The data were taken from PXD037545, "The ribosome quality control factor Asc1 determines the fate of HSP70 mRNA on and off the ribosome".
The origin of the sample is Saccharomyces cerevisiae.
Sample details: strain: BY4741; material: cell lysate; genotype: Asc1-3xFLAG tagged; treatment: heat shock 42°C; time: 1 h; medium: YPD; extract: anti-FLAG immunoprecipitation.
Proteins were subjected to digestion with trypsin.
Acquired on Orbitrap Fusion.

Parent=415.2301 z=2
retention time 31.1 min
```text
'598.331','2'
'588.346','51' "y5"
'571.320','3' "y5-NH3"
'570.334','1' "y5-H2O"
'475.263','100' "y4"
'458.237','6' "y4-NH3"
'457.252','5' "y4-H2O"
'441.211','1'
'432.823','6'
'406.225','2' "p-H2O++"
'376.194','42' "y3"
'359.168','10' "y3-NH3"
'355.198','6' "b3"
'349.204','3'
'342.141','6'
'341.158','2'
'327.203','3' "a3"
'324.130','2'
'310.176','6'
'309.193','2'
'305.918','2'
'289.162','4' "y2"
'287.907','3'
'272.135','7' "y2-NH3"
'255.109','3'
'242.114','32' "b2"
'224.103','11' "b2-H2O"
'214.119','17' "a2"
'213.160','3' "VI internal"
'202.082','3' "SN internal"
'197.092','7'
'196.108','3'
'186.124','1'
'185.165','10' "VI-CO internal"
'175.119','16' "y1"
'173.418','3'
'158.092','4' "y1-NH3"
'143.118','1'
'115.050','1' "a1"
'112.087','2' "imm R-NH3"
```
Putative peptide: (fo)-NVIVSNR
How sure: 0.85
Not ruled out: something unlisted 0.15
Modified residues: formylation on the N-terminus
Precursor mass error: +0.3 ppm
Share of listed intensity explained: 86%
Bonds covered: 5 of 6
Protein: Large ribosomal subunit protein uL10 (RPP0, P05317)
Position in protein: 98-104
Species: Saccharomyces cerevisiae
Order not shown by the fragments: N1-V2